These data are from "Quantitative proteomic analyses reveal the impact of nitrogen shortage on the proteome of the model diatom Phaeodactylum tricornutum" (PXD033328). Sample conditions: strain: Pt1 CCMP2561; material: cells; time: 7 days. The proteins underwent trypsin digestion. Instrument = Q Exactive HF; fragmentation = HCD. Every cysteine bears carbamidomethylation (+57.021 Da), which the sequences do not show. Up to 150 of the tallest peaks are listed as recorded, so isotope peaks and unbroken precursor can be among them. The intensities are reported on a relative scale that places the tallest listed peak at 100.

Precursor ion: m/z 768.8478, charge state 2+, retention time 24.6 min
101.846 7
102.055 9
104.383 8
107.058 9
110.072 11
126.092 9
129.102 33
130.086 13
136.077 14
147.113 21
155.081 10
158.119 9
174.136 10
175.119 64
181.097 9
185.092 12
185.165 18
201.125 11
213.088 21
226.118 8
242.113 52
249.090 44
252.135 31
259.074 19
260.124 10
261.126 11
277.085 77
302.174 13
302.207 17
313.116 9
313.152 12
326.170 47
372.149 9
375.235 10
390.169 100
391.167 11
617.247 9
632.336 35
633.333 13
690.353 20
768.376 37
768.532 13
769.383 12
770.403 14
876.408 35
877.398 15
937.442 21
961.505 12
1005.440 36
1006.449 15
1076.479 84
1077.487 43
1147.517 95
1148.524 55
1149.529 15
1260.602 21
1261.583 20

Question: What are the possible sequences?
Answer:
1. M(ox)ELAAEEDEQSIR (0.99)

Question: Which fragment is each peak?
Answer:
m/z 102.06: imm(E)
m/z 175.12: y(1)
m/z 201.13: internal SI
m/z 213.09: b(2)-CH4SO
m/z 249.09: a(2)
m/z 259.07: b(2)-H2O
m/z 277.09: b(2)
m/z 326.17: b(3)-CH4SO
m/z 375.24: y(3)
m/z 390.17: b(3)
m/z 632.34: y(5)
m/z 876.41: y(7)
m/z 1005.44: y(8)
m/z 1006.45: y(8) M+1
m/z 1076.48: y(9)
m/z 1077.49: y(9) M+1
m/z 1147.52: y(10)
m/z 1148.52: y(10) M+1
m/z 1149.53: y(10) M+2
m/z 1260.60: y(11)

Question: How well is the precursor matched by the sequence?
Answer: The deviation from the calculated m/z of 768.8460 is +2.4 ppm.